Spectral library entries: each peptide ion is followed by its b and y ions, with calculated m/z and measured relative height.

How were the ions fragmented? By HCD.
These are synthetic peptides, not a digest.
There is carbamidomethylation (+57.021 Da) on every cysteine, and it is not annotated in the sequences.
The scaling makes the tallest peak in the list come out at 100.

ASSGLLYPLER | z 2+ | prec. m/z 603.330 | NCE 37
159.076 15 (b(2))
175.119 38 (y(1))
246.108 1 (b(3))
303.130 8 (b(4))
304.162 5 (y(2))
339.184 1 (y(5)++)
416.214 8 (b(5))
417.246 4 (y(3))
514.298 100 (y(4))
529.298 1 (b(6))
677.362 92 (y(5))
692.361 1 (b(7))
790.446 76 (y(6))
903.530 11 (y(7))
960.551 18 (y(8))
1047.583 13 (y(9))
1134.615 2 (y(10))

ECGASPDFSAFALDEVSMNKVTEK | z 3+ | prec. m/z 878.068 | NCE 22
147.113 1 (y(1))
290.081 15 (b(2))
347.102 5 (b(3))
418.139 6 (b(4))
505.171 9 (b(5))
732.374 2 (y(13)++)
805.908 1 (y(14)++)
841.427 5 (y(15)++)
884.943 8 (y(16)++)
936.482 3 (y(8))
958.477 8 (y(17)++)
1015.991 4 (y(18)++)
1064.517 100 (y(19)++)
1108.033 42 (y(20)++)
1143.552 8 (y(21)++)
1172.062 31 (y(22)++)
1392.704 2 (y(12))

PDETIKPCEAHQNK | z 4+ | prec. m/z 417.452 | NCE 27
147.113 7 (y(1))
213.087 17 (b(2))
261.156 7 (y(2))
263.640 6 (y(4)++)
299.159 12 (y(5)++)
328.484 17 (y(8)+++)
342.130 9 (b(3))
426.864 10 (b(11)+++)
443.177 27 (b(4))
443.695 7 (y(7)++)
469.550 10 (b(12)+++)
471.223 7 (b(8)++)
485.573 9 (y(12)+++)
492.222 100 (y(8)++)
507.565 16 (b(13)+++)
523.916 62 (y(13)+++)
526.273 20 (y(4))
535.745 14 (b(9)++)
556.261 29 (b(5))
556.269 29 (y(9)++)
612.811 9 (y(10)++)
663.335 31 (y(11)++)
983.436 11 (y(8))

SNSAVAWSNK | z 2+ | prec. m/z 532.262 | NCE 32
147.113 8 (y(1))
202.082 80 (b(2))
261.156 23 (y(2))
289.114 23 (b(3))
348.188 55 (y(3))
352.690 2 (y(6)++)
360.151 10 (b(4))
459.220 4 (b(5))
530.257 2 (b(6))
534.267 47 (y(4))
605.304 100 (y(5))
704.373 78 (y(6))
716.336 1 (b(7))
775.410 38 (y(7))
862.442 65 (y(8))
976.485 1 (y(9))

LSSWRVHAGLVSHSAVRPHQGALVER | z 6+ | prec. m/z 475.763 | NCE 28
175.119 23 (y(1))
201.123 13 (b(2))
202.119 12 (y(3)++)
258.661 4 (y(4)++)
304.162 67 (y(2))
403.230 100 (y(3))
433.735 9 (b(7)++)
455.249 3 (y(8)++)
469.254 10 (b(8)++)
473.932 5 (y(13)+++)
477.593 5 (b(13)+++)
497.764 11 (b(9)++)
503.775 3 (y(9)++)
506.604 3 (b(14)+++)
516.314 35 (y(4))
519.618 5 (y(14)+++)
554.307 8 (b(10)++)
563.306 4 (b(16)+++)
581.652 3 (y(16)+++)
587.351 3 (y(5))
638.354 13 (y(18)+++)
644.373 7 (y(6))
647.357 4 (b(12)++)
662.033 5 (y(19)+++)
666.878 8 (y(12)++)
693.377 11 (b(19)+++)
710.394 22 (y(13)++)
729.404 4 (b(6))
755.070 3 (b(21)+++)
778.749 11 (b(22)+++)
778.924 3 (y(14)++)

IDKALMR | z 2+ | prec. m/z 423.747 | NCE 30
175.119 26 (y(1))
229.118 13 (b(2))
306.159 2 (y(2))
309.691 32 (y(5)++)
367.205 31 (y(6)++)
419.243 21 (y(3))
428.250 2 (b(4))
490.281 65 (y(4))
618.376 43 (y(5))
733.403 100 (y(6))